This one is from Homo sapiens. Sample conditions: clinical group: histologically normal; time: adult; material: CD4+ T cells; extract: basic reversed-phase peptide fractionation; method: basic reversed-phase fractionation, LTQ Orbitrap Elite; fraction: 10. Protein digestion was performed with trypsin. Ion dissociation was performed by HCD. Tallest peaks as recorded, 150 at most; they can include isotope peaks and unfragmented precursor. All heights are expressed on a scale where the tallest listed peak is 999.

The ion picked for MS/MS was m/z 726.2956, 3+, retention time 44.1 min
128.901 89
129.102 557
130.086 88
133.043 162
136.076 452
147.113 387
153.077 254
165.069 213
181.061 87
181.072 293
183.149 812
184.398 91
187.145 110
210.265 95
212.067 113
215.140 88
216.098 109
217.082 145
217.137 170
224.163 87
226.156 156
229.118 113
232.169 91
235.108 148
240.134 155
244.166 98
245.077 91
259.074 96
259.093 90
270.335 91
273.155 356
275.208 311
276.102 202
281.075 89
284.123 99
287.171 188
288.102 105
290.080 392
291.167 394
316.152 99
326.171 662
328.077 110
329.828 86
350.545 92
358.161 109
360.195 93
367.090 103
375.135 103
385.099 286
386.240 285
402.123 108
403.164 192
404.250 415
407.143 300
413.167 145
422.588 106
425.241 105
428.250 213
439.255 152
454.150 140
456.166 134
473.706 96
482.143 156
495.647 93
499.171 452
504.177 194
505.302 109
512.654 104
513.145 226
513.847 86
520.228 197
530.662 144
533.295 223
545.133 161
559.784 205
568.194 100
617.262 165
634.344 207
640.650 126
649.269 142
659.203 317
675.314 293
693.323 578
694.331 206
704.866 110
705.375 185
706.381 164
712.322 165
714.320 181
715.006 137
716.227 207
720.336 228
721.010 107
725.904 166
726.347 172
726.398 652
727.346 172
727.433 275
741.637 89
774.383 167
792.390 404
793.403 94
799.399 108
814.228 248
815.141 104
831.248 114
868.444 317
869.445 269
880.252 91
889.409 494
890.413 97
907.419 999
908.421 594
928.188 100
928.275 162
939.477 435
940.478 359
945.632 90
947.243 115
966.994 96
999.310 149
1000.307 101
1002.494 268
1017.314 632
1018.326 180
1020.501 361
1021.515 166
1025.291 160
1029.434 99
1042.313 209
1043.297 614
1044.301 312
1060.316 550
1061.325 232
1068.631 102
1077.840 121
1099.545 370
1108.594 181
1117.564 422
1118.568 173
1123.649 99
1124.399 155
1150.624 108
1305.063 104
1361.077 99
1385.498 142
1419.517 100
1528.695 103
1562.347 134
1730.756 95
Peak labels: y1-H2O (129.102), y1-NH3 (130.086), Imm-C(cam) (133.043), y1 (147.113), a1 (153.077), b1 (181.072), int. ID (229.118), y3-H2O (273.155), int. C[+57.0215]E (290.080), y3 (291.167), int. DPI (326.171), int. DVC[+57.0215] (375.135), y4-H2O (386.240), int. GDND (402.123), int. C[+57.0215]EI (403.164), y4 (404.250), int. PIDV (425.241), b4 (499.171), int. DVC[+57.0215]E (504.177), b9++ (530.662), y5 (533.295), b5 (659.203), y6-H2O (675.314), y6 (693.323), y6 isotope (694.331), b6 (716.227), y7-H2O (774.383), y7 (792.390), b7 (831.248), y8-H2O (889.409), y8-H2O isotope (890.413), y8 (907.419), y8 isotope (908.421), b8-NH3 (928.275), y9-H2O (1002.494), y9 (1020.501), b9-H2O (1042.313), b9-NH3 (1043.297), b9-NH3 isotope (1044.301), b9 (1060.316), b9 isotope (1061.325), y10-H2O (1099.545), y10 (1117.564), y10 isotope (1118.568), b12 (1385.498)
Peptide call: [+43.0058]-HTGC[+57.0215]C[+57.0215]GDNDPIDVC[+57.0215]EIGSK
Assignment confidence: 99%
Mods: carbamylation on the N-terminus, carbamidomethylation on C4, carbamidomethylation on C5 and carbamidomethylation on C14
Molecular formula: C84H133N27O35S3
Calculated mass: 2175.8620 Da
Error: +1.4 ppm
Intensity explained: 45%
Protein's organism: Homo sapiens
Measured neutral mass: 2175.865 Da